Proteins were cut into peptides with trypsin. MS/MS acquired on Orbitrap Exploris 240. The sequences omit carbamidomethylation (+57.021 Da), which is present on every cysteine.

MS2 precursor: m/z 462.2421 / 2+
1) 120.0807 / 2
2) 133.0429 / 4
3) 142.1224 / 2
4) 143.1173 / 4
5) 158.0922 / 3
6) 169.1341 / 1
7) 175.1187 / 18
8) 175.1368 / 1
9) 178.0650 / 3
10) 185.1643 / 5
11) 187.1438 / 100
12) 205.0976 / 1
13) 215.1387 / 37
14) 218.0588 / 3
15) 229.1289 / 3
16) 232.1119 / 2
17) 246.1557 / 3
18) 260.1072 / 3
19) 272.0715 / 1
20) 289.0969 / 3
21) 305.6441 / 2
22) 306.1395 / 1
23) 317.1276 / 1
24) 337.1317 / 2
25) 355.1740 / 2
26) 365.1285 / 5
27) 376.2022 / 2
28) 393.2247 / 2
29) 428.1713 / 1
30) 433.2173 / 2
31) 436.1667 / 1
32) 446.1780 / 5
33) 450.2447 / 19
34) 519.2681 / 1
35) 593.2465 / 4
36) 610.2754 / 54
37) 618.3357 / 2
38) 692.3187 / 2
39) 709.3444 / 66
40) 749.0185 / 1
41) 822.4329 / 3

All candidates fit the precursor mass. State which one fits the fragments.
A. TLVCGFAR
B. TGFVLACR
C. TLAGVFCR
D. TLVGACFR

A fits best.

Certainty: high
Peaks accounted for: imm(F) 120.0807, imm(C(cam)) 133.0429, y1-NH3 158.0922, y1 175.1187, a2 187.1438, int(GF) 205.0976, b2 215.1387, int(CG) 218.0588, y2-NH3 229.1289, int(VC-CO) 232.1119, y2 246.1557, int(VC) 260.1072, y5(2+) 305.6441, int(VCG) 317.1276, y6(2+) 355.1740, int(CGF) 365.1285, y3 393.2247, y4-NH3 433.2173, int(CGFA) 436.1667, y4 450.2447, y5-NH3 593.2465, y5 610.2754, y6-NH3 692.3187, y6 709.3444, y7 822.4329